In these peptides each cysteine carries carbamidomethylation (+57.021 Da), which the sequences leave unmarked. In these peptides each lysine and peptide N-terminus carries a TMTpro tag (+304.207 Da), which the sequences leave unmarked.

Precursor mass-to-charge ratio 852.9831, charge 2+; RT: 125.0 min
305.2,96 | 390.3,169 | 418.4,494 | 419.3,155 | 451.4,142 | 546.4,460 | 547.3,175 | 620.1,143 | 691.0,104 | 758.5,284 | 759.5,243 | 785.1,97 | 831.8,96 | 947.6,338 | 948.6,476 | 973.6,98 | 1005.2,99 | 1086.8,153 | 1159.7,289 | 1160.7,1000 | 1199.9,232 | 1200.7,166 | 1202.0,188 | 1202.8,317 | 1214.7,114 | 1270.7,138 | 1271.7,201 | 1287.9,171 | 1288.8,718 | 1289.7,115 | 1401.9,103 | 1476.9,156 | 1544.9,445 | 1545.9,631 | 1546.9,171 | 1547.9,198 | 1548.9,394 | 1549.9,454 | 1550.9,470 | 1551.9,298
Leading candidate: IQPDTIIQVW[Dioxidation]R
Estimated confidence: very low, 35%
Other candidates: another sequence or form, moderate, 65%
Fragment ions: 390.3 a1 | 418.4 b1 | 419.3 b1 13C | 546.4 b2 | 547.3 b2 13C | 758.5 b4 | 947.6 y7 | 1159.7 y9 | 1270.7 y10-17 | 1287.9 y10

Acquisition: Biological source: Homo sapiens. The sample: strain: HEK293T; material: cell lysate, soluble fraction after heating; treatment: thermal gradient 42-62 °C (PISA); fraction: 2. The digest was prepared with trypsin. Acquisition details: instrument Orbitrap Eclipse, fragmentation CID. MS2 resolution: low (0.5 m/z tolerance).